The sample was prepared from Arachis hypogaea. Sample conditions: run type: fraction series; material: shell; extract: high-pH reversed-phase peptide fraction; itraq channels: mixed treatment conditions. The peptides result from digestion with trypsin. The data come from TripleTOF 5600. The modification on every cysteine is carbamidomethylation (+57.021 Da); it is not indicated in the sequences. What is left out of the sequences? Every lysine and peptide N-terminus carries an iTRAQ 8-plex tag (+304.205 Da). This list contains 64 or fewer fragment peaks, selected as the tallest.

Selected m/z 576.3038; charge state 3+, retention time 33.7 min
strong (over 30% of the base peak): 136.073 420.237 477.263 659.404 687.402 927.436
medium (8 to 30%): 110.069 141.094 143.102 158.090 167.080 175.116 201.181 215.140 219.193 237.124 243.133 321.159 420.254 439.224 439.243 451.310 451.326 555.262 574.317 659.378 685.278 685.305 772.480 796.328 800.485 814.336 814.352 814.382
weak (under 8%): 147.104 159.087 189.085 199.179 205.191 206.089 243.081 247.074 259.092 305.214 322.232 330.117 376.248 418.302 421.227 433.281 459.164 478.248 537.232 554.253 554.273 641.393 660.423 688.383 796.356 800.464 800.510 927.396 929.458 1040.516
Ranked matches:
- N[Deamidated]GPLILEMDTYR (prob. 0.50)
- N[Deamidated]GPIILEMDTYR (prob. 0.50)
The sequence fits with Ile and with Leu.
Observed mass: 1725.890 Da
What each peak is, taking the likeliest candidate: 136.073 is immonium Y | 158.090 is y1-NH3 | 175.116 is y1 | 215.140 is internal LE-CO | 243.133 is internal LE | 247.074 is internal MD | 305.214 is cleaved tag | 321.159 is y2-NH3 | 420.237 is b1 | 421.227 is y3-H2O | 439.224 is y3 | 477.263 is b2 | 537.232 is y4-NH3 | 554.253 is y4 | 574.317 is b3 | 659.404 is a4 | 685.305 is y5 | 687.402 is b4 | 796.328 is y6-H2O | 800.485 is b5 | 814.336 is y6 | 927.436 is y7 | 1040.516 is y8